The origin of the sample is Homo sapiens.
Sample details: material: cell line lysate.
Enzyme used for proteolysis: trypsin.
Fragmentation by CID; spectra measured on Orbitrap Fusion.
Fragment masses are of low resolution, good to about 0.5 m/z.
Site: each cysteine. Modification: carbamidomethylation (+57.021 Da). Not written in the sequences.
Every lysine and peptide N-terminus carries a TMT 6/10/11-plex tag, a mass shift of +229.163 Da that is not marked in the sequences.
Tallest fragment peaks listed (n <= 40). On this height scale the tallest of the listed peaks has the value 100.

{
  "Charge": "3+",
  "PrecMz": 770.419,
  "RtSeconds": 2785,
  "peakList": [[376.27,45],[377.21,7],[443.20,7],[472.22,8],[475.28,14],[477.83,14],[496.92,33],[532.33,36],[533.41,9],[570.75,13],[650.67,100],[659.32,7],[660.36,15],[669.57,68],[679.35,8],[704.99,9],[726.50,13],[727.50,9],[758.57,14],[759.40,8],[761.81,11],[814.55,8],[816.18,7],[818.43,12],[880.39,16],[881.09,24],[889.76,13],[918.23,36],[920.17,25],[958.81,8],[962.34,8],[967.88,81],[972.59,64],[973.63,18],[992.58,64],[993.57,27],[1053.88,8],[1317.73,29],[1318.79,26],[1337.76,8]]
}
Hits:
* GILDGESAPTFPESFGVK (very strong)
Modifications: only the fixed ones
Calculated monoisotopic mass: 2308.2357 Da
Explained intensity: 79%
Cleavages seen: 8 of 17
From protein: ADP-ribosylhydrolase ARH1 (ADPRH, P54922)
Residues: 235-252
Organism: Homo sapiens
Measured neutral mass: 2308.235 Da
Peak labels: y1 at 376.27, y1+i at 377.21, y2 at 475.28, y7(2+) at 496.92, y3 at 532.33, y3+i at 533.41, b11-18(2+) at 650.67, b11(2+) at 659.32, y10-18(2+) at 660.36, y10(2+) at 669.57, y4 at 679.35, y11(2+) at 704.99, b6 at 814.55, b14(2+) at 816.18, b15-18(2+) at 880.39, b16(2+) at 918.23, b17(2+) at 967.88, b8 at 972.59, b8+i at 973.63, y7 at 992.58, y7+i at 993.57, b11 at 1317.73, b11+i at 1318.79, y10 at 1337.76